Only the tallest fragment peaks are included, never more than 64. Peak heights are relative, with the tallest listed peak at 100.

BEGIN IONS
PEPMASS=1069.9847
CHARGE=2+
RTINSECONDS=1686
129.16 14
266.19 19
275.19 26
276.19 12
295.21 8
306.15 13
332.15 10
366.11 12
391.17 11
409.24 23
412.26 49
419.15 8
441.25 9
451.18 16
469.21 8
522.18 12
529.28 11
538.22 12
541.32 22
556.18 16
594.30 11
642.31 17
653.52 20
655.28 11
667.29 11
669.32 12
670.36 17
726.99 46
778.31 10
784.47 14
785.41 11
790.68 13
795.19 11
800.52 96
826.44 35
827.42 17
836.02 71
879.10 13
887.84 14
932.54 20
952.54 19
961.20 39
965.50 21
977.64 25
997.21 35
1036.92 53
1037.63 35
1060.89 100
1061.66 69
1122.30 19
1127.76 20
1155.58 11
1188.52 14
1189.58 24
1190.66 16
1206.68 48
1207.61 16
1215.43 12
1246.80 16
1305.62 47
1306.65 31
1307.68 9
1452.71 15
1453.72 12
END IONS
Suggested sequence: M[+15.9949]SAYAFFVQTC[+47.9847]REEHKK (85%)
Mods: oxidation on M1 and trioxidation on C11; Elemental formula: C92H139N25O30S2; Precursor mass error: -0.6 ppm; Bond coverage: 11 of 16; Taxon: Mus musculus; Observed mass: 2137.955 Da; Order not shown by the fragments: M1-A3, Q9-C11
Ion assignments:
275.19	y2+ +KK
412.26	y3+ +H
541.32	y4+ +E
670.36	y5+ +E
826.44	y6+ +R
1206.68	y9+ +QTC[+47.9847]
1305.62	y10+ +V
653.52	y10++
1452.71	y11+ +F
726.99	y11++
800.52	y12++ +F
836.02	y13++ +A
306.15	b3+ +M[+15.9949]SA
469.21	b4+ +Y
1188.52	y9-H2O+
1189.58	y9-NH3+
451.18	b4-H2O+
522.18	b5-H2O+
669.32	b6-H2O+
441.25	a4+
1060.89	parent-H2O++
827.42	y6+ M+1
1190.66	y9-NH3+ M+1
1207.61	y9+ M+1
1306.65	y10+ M+1
1453.72	y11+ M+1

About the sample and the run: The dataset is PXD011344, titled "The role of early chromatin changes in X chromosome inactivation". The origin of the sample is Mus musculus. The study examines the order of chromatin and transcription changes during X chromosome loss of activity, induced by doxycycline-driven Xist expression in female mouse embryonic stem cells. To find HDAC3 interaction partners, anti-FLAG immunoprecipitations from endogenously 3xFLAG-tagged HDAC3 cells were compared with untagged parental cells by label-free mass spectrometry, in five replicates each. Recorded for this sample: strain: TX1072 female embryonic stem cell line or derived clone; material: embryonic stem cell nuclear extract; extract: anti-FLAG immunoprecipitation, on-bead digest. The digesting enzyme was trypsin. These are HCD spectra acquired on Orbitrap Fusion. MS2 resolution: low (0.5 m/z tolerance).